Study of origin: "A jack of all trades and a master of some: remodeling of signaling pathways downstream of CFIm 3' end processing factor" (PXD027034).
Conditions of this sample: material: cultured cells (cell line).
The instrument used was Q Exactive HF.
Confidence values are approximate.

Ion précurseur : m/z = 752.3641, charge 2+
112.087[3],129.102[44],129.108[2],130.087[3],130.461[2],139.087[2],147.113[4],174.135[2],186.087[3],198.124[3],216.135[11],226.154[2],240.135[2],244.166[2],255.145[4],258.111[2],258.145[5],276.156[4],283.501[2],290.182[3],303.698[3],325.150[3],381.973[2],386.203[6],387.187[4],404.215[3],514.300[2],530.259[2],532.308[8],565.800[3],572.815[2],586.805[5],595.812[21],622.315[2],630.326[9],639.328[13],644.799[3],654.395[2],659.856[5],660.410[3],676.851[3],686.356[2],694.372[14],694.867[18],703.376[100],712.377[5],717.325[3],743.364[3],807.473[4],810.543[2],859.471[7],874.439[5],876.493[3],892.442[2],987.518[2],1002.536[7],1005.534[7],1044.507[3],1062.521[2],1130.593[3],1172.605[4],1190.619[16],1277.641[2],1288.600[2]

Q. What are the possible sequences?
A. SKGQES[+79.9663]FKKQEK
Conf.: 99%
Competing matches: none close

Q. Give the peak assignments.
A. y1+ 147.113, y2+ 276.156, y3+ 404.215, y4+ 532.308, y5+ 660.410, y6+ 807.473, y10+ 1288.600, y10++ 644.799, b2+ 216.135, b5+ 530.259, y1-H2O+ 129.102, y1-NH3+ 130.087, y2-H2O+ 258.145, y3-H2O+ 386.203, y3-NH3+ 387.187, y4-H2O+ 514.300, y7-H3PO4+ 876.493, y8-H3PO4+ 1005.534, y10-H3PO4+ 1190.619, y10-H3PO4++ 595.812, y11-H3PO4++ 659.856, b2-H2O+ 198.124, b3-H2O+ 255.145, b8-H3PO4+ 874.439, b9-H3PO4+ 1002.536, b10-H3PO4+ 1130.593, b10-H3PO4++ 565.800, b11-H3PO4++ 630.326, prec-H3PO4++ 703.376, prec-H2O++ 743.364, GQ internal 186.087, QE internal 258.111

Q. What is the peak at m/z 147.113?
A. The ion y1+ accounts for m/z 147.113: the last residue (K), charge 1+.

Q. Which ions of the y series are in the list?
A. y1, y2, y3, y4, y5, y6 and y10.

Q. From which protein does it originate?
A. Nucleophosmin (NPM1, P06748), residues 222 to 233.